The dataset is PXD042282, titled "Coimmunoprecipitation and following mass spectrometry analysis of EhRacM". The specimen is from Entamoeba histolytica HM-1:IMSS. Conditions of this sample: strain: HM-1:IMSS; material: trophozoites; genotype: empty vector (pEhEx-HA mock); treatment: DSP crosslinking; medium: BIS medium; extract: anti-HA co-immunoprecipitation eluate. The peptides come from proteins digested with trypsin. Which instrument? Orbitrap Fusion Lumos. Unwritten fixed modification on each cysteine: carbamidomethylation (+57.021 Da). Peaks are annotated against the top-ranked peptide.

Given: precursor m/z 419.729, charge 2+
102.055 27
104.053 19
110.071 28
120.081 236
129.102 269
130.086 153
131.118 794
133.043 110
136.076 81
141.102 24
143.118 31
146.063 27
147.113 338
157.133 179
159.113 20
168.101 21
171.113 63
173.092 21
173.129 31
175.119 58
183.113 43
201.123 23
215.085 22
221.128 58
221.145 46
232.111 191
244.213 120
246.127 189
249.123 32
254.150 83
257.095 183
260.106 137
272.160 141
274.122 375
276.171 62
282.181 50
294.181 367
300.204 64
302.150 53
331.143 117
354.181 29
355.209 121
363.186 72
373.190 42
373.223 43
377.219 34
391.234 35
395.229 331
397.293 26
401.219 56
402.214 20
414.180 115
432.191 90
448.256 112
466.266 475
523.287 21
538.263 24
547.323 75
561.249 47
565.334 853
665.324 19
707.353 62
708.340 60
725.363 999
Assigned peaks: y6 at 725.36, y5 at 565.33, y4 at 466.27, b2 at 274.12, y2 at 294.18, y1 at 147.11, y3 at 395.23, y1-18 at 129.10, imm. F at 120.08, int(CV-28) at 232.11, a2 at 246.13, y1-17 at 130.09, int(VAT) at 272.16, int(CV) at 260.11, int(CVA) at 331.14, y4-18 at 448.26, imm. C(cam) at 133.04, int(CVAT) at 432.19, int(VAT-18) at 254.15, y5-18 at 547.32, y6^2+ at 363.19, int(VA) at 171.11, y6-18 at 707.35, y2-18 at 276.17, y6-17 at 708.34, int(TF-28) at 221.13, b3 at 373.19, y3-18 at 377.22, int(TF) at 249.12, int(VA-28) at 143.12, y6-18^2+ at 354.18, int(AT) at 173.09
Peptide: LCVATFK 0.99
Modified residues: only the fixed ones
Intensity explained: 72%
Bond coverage: 6 of 6